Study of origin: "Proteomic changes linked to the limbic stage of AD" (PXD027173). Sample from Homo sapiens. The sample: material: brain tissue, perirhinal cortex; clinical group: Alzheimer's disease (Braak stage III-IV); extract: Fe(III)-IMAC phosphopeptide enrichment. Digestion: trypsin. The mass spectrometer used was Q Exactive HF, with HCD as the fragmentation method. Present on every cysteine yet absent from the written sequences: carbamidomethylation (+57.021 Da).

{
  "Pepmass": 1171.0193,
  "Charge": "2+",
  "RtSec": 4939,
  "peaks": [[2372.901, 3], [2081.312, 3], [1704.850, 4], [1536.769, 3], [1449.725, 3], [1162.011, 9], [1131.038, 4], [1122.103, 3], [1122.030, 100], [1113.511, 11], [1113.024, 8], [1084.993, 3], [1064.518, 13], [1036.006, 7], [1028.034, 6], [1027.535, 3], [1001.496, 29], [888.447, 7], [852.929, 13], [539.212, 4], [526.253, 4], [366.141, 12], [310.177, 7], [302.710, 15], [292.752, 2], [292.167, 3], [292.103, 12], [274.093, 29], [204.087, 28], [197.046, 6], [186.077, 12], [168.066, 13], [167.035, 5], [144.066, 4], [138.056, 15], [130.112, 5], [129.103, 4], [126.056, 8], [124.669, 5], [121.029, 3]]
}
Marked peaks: y2 +YK 310.177; y4 +SE 526.253; y12 1449.725; y13 +S 1536.769; y15 +PA 1704.850; y15^2 852.929; y16^2 +A 888.447; y18^2 +PE 1001.496; y19^2 +S(+79.97) 1084.993; y20^2 +G 1113.511; y1-H2O 129.103; y2-H2O 292.167; y19-H3PO4^2 1036.006; y20-H3PO4^2 1064.518; b6-H3PO4 539.212; p-H3PO4^2 1122.030; p-H2O^2 1162.011
Hits: {"DGS(+79.97)PEAPASPEREEVALSEYK": "fairly high"}
Chemical formula: C96H150N25O41P; Monoisotopic mass: 2340.0159 Da; Cleavages seen: 9 of 20; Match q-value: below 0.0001; Protein: Microtubule-associated protein 2 (MAP2, P11137); Protein positions: 1345-1365; Protein's organism: Homo sapiens; Stretches of unproven order: P4-E5, P7-A8, P10-L17, S18-E19, Y20-K21